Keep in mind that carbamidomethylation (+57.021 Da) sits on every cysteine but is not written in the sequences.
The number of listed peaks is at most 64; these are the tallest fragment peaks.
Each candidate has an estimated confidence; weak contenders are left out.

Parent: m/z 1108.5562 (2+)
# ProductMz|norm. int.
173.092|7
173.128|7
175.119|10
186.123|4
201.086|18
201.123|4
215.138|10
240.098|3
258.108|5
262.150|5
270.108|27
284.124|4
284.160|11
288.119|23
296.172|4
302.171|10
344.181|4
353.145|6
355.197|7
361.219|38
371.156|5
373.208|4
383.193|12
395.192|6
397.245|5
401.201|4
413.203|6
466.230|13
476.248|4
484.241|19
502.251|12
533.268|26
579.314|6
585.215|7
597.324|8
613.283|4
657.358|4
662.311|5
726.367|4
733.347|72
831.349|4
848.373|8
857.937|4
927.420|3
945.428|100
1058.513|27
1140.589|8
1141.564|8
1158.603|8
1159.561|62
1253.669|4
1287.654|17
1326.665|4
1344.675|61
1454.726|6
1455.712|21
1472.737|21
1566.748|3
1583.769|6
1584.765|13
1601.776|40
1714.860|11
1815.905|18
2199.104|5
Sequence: AESITIEQGKTLPDAEGDVSR, probability 0.99
Calculated mass: 2215.0968 Da; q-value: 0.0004; Source protein: Probable methylmalonate-semialdehyde/malonate-semialdehyde dehydrogenase [acylating], mitochondrial (alh-8, P52713); Species: Caenorhabditis elegans
Labelled peaks:
173.09: a2
173.13: int(SI-CO)
175.12: y1
186.12: int(GK)
201.09: b2
201.12: int(SI)
215.14: int(IT)
240.10: int(EQ-H2O)
258.11: int(EQ)
262.15: y2
270.11: b3-H2O
284.12: int(PDA)
284.16: int(SIT-H2O)
288.12: b3
302.17: int(SIT)
344.18: int(TIE)
361.22: y3
373.21: a4
383.19: b4-H2O
401.20: b4
476.25: y4
484.24: b5-H2O
502.25: b5
533.27: y5
585.22: int(PDAEGD)
597.32: b6-H2O
662.31: y6
726.37: b7-H2O
733.35: y7
831.35: y8-NH3
848.37: y8
857.94: y16²⁺
927.42: y9-H2O
945.43: y9
1058.51: y10
1140.59: b11-H2O
1141.56: b11-NH3
1158.60: b11
1159.56: y11
1253.67: b12-H2O
1287.65: y12
1326.67: y13-H2O
1344.68: y13
1454.73: y14-H2O
1455.71: y14-NH3
1472.74: y14
1583.77: y15-H2O
1601.78: y15
1714.86: y16
1815.91: y17

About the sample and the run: Biological source: Caenorhabditis elegans. The sample: strain: syp-4::ha(ie29); gfp::cosa-1(meIs8); genotype: HA-tagged SYP-4, GFP-tagged COSA-1; material: meiotic nuclei from germline; time: young adult (48 hours after L1); medium: peptone-enriched nematode growth medium with E. coli OP50; treatment: bait: anti-HA antibody (SYP-4::HA); extract: anti-HA immunoprecipitation, in-gel digestion. Digestion of the proteins employed chymotrypsin.